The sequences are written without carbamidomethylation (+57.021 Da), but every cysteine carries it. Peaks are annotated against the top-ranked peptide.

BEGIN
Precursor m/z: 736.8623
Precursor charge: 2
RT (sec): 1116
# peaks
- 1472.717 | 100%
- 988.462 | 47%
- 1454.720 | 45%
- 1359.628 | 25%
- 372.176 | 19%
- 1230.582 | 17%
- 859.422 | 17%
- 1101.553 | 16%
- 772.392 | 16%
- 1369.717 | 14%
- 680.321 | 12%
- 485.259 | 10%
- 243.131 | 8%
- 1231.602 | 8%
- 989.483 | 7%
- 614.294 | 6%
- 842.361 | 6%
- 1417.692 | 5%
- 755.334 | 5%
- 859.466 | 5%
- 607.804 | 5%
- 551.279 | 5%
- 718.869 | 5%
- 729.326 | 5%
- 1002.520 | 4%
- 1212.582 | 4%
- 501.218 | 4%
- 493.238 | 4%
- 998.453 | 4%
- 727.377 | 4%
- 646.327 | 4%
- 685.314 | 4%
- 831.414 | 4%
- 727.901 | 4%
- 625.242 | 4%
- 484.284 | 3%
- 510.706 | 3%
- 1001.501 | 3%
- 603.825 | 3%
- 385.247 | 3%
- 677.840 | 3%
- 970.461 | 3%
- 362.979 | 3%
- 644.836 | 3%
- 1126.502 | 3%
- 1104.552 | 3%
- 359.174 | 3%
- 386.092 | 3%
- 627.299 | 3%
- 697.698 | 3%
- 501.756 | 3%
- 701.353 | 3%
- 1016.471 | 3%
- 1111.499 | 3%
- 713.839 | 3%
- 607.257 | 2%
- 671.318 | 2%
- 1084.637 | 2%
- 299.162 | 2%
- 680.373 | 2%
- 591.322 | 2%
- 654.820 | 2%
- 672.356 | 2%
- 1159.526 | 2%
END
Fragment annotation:
484.284: y(4)
772.392: y(7) +SNS
859.422: y(8) +S
988.462: y(9) +E
1101.553: y(10) +L
551.279: y(10)^2+
1230.582: y(11) +E
1359.628: y(12) +E
680.321: y(12)^2+
243.131: b(2) +IE
372.176: b(3) +E
485.259: b(4) +L
614.294: b(5) +E
1126.502: b(10)
970.461: y(9)-H2O
1212.582: y(11)-H2O
671.318: y(12)-H2O^2+
1472.717: precursor
501.218: internal EELE
Potential peptides:
  IEELESSNSHLSK (0.99)
Mods: none
Elemental formula: C61H101N17O25
Precursor error: -3.7 ppm
Bond coverage: 8 of 12
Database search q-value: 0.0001
Observed mass: 1471.710 Da
Stretches of unproven order: S7-S9, L11-K13

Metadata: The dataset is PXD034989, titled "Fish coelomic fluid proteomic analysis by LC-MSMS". Digestion protease: trypsin. The instrument used was timsTOF Pro.